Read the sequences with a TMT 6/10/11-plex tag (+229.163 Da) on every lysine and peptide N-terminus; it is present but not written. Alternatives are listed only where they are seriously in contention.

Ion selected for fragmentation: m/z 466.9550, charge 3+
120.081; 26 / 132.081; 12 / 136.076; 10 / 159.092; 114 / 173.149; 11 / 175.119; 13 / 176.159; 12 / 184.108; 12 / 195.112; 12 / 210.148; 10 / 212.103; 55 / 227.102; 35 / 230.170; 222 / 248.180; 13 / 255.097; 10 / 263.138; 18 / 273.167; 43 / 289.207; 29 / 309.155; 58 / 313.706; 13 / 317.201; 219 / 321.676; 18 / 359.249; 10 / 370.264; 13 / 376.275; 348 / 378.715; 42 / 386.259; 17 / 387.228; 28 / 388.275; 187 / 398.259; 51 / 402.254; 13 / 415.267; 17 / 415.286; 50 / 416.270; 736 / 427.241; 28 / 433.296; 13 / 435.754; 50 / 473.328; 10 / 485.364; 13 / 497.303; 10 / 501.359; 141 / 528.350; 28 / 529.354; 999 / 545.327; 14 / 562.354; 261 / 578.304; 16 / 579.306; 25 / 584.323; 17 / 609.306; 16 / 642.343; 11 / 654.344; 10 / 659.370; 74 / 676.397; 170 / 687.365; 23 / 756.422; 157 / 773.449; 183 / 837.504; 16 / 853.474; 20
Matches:
#1 SVLPPNWK	secure, 99%
Monoisotopic mass: 1397.8437 Da
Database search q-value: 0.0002
Measured neutral mass: 1397.843 Da
Stretches of unproven order: none
Labelled peaks: 159.092 = imm(W); 184.108 = internal-PN-CO; 195.112 = internal-PP; 212.103 = internal-PN; 230.170 = tag ion; 273.167 = y2-NH3^2+; 289.207 = a1; 309.155 = internal-PPN; 317.201 = b1; 359.249 = y1-NH3; 376.275 = y1; 378.715 = y4-NH3^2+; 387.228 = y4^2+; 388.275 = a2; 398.259 = b2-H2O; 416.270 = b2; 427.241 = y5-NH3^2+; 435.754 = y5^2+; 501.359 = a3; 529.354 = b3; 545.327 = y2-NH3; 562.354 = y2; 659.370 = y3-NH3; 676.397 = y3; 756.422 = y4-NH3; 773.449 = y4; 837.504 = b6; 853.474 = y5-NH3

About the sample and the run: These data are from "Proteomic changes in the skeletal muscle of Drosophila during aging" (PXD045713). The sample is from Drosophila melanogaster. Conditions of this sample: run type: fraction series; strain: w1118; material: thorax (skeletal muscle), male; mixed conditions: age 1 week and 8 weeks; fraction: 10. The protease used was trypsin. Fragmentation by HCD; spectra measured on Orbitrap Fusion.